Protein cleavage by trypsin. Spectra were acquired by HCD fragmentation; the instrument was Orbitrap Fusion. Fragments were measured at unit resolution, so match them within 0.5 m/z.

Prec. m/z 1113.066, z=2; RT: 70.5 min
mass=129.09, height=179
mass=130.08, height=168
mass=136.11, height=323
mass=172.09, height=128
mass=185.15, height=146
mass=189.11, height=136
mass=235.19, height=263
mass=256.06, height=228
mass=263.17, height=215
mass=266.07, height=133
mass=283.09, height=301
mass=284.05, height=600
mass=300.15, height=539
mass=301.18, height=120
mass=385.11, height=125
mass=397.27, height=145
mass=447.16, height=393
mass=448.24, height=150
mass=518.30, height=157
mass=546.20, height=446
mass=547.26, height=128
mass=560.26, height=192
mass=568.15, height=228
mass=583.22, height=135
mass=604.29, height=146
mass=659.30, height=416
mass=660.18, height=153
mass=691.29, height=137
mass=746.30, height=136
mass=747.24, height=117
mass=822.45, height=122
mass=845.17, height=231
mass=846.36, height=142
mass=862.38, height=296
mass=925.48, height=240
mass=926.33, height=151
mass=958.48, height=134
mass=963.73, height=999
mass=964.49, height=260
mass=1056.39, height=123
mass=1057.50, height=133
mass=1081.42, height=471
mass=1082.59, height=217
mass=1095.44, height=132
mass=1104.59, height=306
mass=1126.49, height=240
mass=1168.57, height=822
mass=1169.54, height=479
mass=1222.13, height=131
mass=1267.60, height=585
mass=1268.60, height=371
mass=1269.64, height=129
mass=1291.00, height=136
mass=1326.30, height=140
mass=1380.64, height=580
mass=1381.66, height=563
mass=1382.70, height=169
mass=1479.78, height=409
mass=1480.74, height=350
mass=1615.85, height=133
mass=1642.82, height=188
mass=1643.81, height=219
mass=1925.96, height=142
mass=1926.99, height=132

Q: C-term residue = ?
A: Lysine (K)

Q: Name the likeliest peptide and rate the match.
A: {"NGQPWYVLVSGVYASKEEAK": "99%"}

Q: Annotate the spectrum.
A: y17(2+) = 963.73; y11 = 1168.57; y12 = 1267.60; y13 = 1380.64; y13+i = 1381.66; b3 = 300.15; y11+i = 1169.54; y10 = 1081.42; y14 = 1479.78; y12+i = 1268.60; y14+i = 1480.74; Imm-Y = 136.11; b3-NH3 = 283.09; b10-H2O = 1126.49; y8 = 925.48; b7 = 845.17; y15+i = 1643.81; y10+i = 1082.59; y15 = 1642.82; y1-H2O = 129.09; y8+i = 926.33; y5 = 604.29; b4 = 397.27; y17 = 1925.96; b7+i = 846.36; y6 = 691.29; b6 = 746.30; b5 = 583.22; b8 = 958.48; b9 = 1057.50; y17+i = 1926.99; b2 = 172.09; y19(2+) = 1056.39